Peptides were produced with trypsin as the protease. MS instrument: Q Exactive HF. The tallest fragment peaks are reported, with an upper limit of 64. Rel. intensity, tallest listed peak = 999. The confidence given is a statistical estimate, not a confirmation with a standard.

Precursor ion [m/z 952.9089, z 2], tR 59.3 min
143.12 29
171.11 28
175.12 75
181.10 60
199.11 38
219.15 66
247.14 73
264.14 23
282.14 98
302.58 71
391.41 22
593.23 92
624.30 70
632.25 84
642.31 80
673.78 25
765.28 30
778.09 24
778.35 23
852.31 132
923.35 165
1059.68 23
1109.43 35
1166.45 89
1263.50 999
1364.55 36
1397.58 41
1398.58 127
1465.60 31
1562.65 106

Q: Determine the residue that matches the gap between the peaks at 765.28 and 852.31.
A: Observed difference: 87.03. Matching residue: serine (S). Residue mass: 87.03.

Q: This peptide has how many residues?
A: It contains 18 residues.

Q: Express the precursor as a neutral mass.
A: 1903.803 Da = 2 × (m/z − 1.00728).

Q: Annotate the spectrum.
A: 1263.50 [y11+], 923.35 [y8+], 852.31 [y7+], 1562.65 [y14+], 593.23 [y4+], 1166.45 [y10+], 632.25 [y11++], 642.31 [b7+], 175.12 [y1+], 624.30 [b7-H2O+], 181.10 [internal-PT-H2O], 199.11 [internal-PT], 1364.55 [y12+], 1109.43 [y9+], 1465.60 [y13+], 765.28 [y6+], 143.12 [a2+], 171.11 [b2+], 673.78 [y12-H2O++]

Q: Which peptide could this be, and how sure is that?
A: GLGDPTTPGWASGDEC[+57.0215]ER
Confidence: very strong
Alternative assignments: none close

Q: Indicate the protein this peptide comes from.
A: Glutamate carboxypeptidase 2 (KK1_015872, A0A151T2V8), residues 224 to 241.

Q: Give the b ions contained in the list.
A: b2 and b7.

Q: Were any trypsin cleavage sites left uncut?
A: None were missed.